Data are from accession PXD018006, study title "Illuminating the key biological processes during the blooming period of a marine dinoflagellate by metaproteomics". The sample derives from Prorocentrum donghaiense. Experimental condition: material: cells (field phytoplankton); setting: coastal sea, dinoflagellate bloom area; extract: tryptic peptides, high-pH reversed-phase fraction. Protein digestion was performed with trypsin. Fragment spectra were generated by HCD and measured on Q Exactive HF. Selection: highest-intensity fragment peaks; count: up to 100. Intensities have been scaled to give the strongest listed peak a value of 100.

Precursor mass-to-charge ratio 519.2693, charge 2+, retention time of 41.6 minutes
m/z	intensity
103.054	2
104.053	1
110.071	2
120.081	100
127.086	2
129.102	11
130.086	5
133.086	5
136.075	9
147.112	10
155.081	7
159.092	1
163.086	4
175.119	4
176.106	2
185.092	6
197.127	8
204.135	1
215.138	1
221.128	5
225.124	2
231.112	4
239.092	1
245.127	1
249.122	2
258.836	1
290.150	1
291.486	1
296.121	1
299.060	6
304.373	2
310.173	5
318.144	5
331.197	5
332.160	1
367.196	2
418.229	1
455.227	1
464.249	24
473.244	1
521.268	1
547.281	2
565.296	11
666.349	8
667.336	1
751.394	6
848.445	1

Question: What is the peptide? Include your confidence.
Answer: (-17.03)-QLFTTPGYK
How sure: confident, 99%

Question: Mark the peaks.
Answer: 120.081 = Imm-F, 127.086 = internal PG-CO, 129.102 = y(1)-H2O+, 130.086 = y(1)-NH3+, 136.075 = Imm-Y, 147.112 = y(1)+, 155.081 = internal PG, 197.127 = a(2)+, 221.128 = internal FT-CO, 225.124 = b(2)+, 231.112 = internal FT-H2O, 249.122 = internal FT, 310.173 = y(2)+, 318.144 = internal PGY, 367.196 = y(3)+, 455.227 = b(4)-H2O+, 464.249 = y(4)+, 473.244 = b(4)+, 547.281 = y(5)-H2O+, 565.296 = y(5)+, 666.349 = y(6)+

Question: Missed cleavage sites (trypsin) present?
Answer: None.